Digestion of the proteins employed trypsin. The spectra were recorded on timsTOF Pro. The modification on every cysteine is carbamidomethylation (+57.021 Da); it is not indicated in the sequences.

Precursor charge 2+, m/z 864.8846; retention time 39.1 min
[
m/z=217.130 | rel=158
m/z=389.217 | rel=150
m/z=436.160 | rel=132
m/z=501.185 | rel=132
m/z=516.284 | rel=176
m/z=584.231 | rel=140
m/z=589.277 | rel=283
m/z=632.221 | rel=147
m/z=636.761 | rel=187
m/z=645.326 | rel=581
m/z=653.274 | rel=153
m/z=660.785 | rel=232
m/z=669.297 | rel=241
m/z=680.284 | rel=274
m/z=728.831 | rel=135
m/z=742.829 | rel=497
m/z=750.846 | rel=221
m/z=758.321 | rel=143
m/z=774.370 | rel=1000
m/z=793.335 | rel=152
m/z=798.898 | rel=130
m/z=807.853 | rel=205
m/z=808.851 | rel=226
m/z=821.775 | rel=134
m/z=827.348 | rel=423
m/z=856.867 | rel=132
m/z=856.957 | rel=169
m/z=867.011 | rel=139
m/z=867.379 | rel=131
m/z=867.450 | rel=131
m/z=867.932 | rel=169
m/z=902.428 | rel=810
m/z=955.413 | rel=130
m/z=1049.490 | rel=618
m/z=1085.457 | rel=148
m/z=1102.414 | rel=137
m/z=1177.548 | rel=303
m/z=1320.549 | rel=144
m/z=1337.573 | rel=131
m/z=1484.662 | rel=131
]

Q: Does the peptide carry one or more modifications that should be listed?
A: No modifications to list.

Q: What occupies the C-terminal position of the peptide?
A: Arginine [R].

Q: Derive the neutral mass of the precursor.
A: The expression (m/z − 1.00728) × 2 evaluates to 1727.755 Da.

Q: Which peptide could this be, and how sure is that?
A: {"LMFCQFQEEQNVR": "near certain"}

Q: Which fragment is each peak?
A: {"774.370": "y6", "902.428": "y7", "1049.490": "y8", "645.326": "y5", "742.829": "y11^2", "827.348": "b6", "1177.548": "y9", "589.277": "y9^2", "680.284": "b5", "669.297": "y10^2", "660.785": "y10-NH3^2", "516.284": "y4", "1320.549": "y10-NH3", "436.160": "internal FCQ", "1337.573": "y10", "1484.662": "y11", "955.413": "b7"}

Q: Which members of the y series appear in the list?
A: y4, y5, y6, y7, y8, y9, y10 and y11.

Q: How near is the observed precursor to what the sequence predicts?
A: The deviation from the calculated m/z of 864.8953 is -12.3 ppm.

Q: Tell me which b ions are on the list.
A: b5, b6 and b7.